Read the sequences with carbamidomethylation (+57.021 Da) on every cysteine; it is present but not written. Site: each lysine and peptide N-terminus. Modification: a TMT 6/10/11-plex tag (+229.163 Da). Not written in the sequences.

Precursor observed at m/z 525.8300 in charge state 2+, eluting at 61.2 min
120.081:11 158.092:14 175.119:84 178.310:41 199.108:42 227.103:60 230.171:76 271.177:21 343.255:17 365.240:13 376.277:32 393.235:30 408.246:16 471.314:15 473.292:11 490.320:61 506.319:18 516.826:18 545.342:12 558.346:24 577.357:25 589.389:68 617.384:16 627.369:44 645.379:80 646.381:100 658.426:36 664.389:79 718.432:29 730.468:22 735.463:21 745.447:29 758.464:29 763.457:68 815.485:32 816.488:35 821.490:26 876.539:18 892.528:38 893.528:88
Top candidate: YLASVIR
ID confidence: probable
Mass error: +1.7 ppm
Matched intensity: 44%
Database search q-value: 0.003
Measured neutral mass: 1049.645 Da
Stretches of unproven order: none
Fragment assignments:
120.081 11 ?
158.092 14 y_1-NH3
175.119 84 y_1
178.310 41 ?
199.108 42 ?
227.103 60 ?
230.171 76 intact tag
271.177 21 y_2-NH3
343.255 17 ?
365.240 13 a_1
376.277 32 ?
393.235 30 b_1
408.246 16 ?
471.314 15 ?
473.292 11 ?
490.320 61 ?
506.319 18 b_2
516.826 18 precursor-H2O 2+
545.342 12 y_5
558.346 24 ?
577.357 25 b_3
589.389 68 ?
617.384 16 ?
627.369 44 ?
645.379 80 ?
646.381 100 b_4-H2O
658.426 36 y_6
664.389 79 b_4
718.432 29 ?
730.468 22 ?
735.463 21 a_5
745.447 29 b_5-H2O
758.464 29 ?
763.457 68 b_5
815.485 32 ?
816.488 35 ?
821.490 26 ?
876.539 18 b_6
892.528 38 ?
893.528 88 ?
Likely also present: LQSSIPEVNK, charge 3, m/z 524.98; its peaks: y_1 376.277, b_2 471.314, y_2 490.320, b_3 558.346, y_3 589.389, b_4 645.379, y_4 718.432, b_5 758.464, y_5 815.485

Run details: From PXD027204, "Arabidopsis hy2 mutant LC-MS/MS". Source species: Arabidopsis thaliana. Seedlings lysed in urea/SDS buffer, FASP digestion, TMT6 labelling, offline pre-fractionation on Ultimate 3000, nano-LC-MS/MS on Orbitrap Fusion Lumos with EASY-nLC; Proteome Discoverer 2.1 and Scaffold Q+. Sample conditions: strain: Col-4; material: seedlings; genotype: wild type; medium: half-strength Murashige and Skoog, 1% sucrose, agar; fraction: 5. The proteins were cleaved with trypsin. Spectra were recorded on Orbitrap Fusion Lumos using HCD fragmentation.